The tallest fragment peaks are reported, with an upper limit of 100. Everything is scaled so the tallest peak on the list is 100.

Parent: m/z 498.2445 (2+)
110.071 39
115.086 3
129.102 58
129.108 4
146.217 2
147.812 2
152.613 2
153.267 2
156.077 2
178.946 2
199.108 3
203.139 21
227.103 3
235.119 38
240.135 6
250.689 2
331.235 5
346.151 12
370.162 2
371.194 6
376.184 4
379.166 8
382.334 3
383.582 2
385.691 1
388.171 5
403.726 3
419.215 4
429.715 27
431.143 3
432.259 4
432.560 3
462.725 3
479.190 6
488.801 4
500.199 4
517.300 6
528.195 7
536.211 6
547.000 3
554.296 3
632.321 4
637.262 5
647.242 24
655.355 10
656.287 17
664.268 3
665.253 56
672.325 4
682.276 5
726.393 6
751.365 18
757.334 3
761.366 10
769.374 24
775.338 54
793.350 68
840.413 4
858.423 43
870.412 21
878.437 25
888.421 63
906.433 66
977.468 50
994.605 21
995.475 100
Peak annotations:
| m/z | ion |
|---|---|
| 995.48 | prec |
| 793.35 | b7 |
| 906.43 | b8 |
| 888.42 | b8-H2O |
| 665.25 | b6 |
| 775.34 | b7-H2O |
| 858.42 | y8 |
| 110.07 | imm(H) |
| 235.12 | b2 |
| 429.72 | y8++ |
| 878.44 | a8 |
| 647.24 | b6-H2O |
| 203.14 | y2 |
| 656.29 | PEDGEK internal |
| 346.15 | b3-H2O |
| 761.37 | y7 |
| 528.20 | PEDGE internal |
| 479.19 | b4 |
| 517.30 | y5 |
| 536.21 | b5 |
| 388.17 | b7-H2O++ |
| 637.26 | a6 |
| 331.24 | y3 |
| 840.41 | y8-H2O |
| 632.32 | y6 |
| 199.11 | PE-CO internal |
| 431.14 | EDGE internal |
| 227.10 | PE internal |
Rank 1: HPEDGEKIA - 99%
Formula: C42H66N12O16 | Backbone bonds with an ion: 8 of 8 | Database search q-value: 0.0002 | Protein's organism: Homo sapiens | Neutral mass: 994.474 Da

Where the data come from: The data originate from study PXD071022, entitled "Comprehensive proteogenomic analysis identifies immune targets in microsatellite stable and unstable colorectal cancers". Derived from Homo sapiens. The sample: material: primary tumor tissue (large intestine); clinical group: colorectal adenocarcinoma; extract: HLA class I peptides (W6/32 immunoprecipitation). Measurement was carried out with no protease digestion. The instrument used was Orbitrap Ascend.